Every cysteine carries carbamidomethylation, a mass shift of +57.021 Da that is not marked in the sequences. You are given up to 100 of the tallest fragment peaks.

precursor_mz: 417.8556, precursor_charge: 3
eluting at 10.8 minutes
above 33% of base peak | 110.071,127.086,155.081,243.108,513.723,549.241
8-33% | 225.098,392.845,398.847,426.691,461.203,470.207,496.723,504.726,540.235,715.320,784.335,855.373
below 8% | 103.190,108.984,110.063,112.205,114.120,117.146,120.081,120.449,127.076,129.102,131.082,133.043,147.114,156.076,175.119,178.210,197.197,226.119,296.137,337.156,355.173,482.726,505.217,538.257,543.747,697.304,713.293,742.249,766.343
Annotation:
243.11	y2 +HS
715.32	y6
426.69	y7++ +H
470.21	y8++ +S
513.72	y9++ +S
549.24	y10++ +A
398.85	y11+++ +P
155.08	b2 +GP
226.12	b3 +A
225.10	y2-H2O
296.14	y3-H2O
538.26	y5-NH3
697.30	y6-H2O
540.24	y10-H2O++
127.09	a2
110.07	Imm-H
133.04	Imm-C(cam)
Proposed peptide: GPASSHCQLAHS - 99%
Modified residues: only the fixed ones
Elemental formula: C50H78N18O18S
Mass error: -1.0 ppm
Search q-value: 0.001
Peptide ends: one end was not made by the enzyme

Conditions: Recorded for this sample: run type: standard; material: synthetic tryptic peptide pool. The instrument was Orbitrap Fusion ETD, and the fragmentation method was HCD. No biological sample was used; the peptides were synthesised.